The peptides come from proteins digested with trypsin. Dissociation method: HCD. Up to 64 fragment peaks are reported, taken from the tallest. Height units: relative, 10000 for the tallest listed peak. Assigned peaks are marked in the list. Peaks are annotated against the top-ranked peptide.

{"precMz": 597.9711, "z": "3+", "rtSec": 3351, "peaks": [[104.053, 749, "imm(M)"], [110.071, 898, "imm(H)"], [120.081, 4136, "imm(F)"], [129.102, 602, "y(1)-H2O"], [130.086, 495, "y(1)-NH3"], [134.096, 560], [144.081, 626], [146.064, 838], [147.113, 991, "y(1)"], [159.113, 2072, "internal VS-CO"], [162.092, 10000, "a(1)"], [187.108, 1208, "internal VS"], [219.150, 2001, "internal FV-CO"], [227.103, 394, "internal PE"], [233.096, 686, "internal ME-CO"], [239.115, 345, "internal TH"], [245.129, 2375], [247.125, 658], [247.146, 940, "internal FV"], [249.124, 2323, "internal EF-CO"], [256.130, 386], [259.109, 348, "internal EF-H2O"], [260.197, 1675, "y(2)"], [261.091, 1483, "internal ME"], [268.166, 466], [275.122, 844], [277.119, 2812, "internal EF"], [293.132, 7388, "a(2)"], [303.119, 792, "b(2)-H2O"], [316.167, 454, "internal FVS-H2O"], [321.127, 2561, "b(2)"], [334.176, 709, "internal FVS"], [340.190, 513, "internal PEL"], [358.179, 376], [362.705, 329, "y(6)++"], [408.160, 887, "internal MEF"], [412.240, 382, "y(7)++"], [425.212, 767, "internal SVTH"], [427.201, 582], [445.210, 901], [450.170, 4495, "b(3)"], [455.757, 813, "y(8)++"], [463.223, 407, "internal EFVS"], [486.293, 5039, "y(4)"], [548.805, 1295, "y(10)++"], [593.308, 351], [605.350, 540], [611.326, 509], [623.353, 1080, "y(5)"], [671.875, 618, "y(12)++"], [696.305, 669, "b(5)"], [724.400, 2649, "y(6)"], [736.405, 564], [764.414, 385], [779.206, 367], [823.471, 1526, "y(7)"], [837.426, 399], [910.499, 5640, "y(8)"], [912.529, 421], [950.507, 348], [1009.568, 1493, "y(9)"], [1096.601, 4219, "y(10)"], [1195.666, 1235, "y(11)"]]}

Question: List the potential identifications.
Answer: (ac)-FMEFVSVSVTHPELK [99%]

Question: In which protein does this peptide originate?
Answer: Endoplasmic reticulum aminopeptidase 1 (ERAP1, Q9NZ08), residues 381 to 395.

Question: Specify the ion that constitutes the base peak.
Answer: The peak at m/z 162.092 is the ion a(1), which here means the first residue (F), charge 1+, minus CO.

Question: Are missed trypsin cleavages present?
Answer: No missed sites.